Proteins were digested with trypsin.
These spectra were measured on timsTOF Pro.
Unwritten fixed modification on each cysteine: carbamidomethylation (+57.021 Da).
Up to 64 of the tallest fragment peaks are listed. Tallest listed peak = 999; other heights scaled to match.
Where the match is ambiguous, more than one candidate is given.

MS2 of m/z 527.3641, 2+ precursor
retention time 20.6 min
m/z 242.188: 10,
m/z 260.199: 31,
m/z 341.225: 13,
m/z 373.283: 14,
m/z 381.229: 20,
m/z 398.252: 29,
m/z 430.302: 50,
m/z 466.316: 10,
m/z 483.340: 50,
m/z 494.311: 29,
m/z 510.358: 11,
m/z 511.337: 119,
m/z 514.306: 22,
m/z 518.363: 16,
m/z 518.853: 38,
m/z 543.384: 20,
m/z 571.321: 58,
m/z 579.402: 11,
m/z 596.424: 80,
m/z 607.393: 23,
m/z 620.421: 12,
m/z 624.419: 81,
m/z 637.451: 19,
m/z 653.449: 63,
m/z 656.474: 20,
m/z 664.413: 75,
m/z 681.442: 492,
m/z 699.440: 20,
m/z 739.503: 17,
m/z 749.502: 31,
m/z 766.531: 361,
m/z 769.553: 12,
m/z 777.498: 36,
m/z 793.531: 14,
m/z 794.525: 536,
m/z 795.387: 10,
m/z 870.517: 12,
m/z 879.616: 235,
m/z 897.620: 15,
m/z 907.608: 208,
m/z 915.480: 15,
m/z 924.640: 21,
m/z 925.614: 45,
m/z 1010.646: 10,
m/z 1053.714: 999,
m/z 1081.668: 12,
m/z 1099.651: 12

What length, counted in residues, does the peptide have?
Length: 9 residues.

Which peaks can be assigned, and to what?
y2-H2O 242.19, y2 260.20, b6++ 341.23, y3 373.28, b3-NH3 381.23, b3 398.25, y4 430.30, a4 483.34, b4-NH3 494.31, b4 511.34, parent-H2O++ 518.36, parent-NH3++ 518.85, y5 543.38, a5 596.42, b5-NH3 607.39, b5 624.42, a6 653.45, y6 656.47, b6-NH3 664.41, b6 681.44, a7 766.53, y7 769.55, b7-NH3 777.50, b7 794.53, a8 879.62, y8 897.62, b8 907.61, parent 1053.71

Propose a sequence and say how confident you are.
RQLLIGLLK, probability 0.99

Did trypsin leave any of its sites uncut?
The peptide has 1, after R1.

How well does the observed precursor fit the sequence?
The m/z should be 527.3608 in theory, so the error is +6.3 ppm.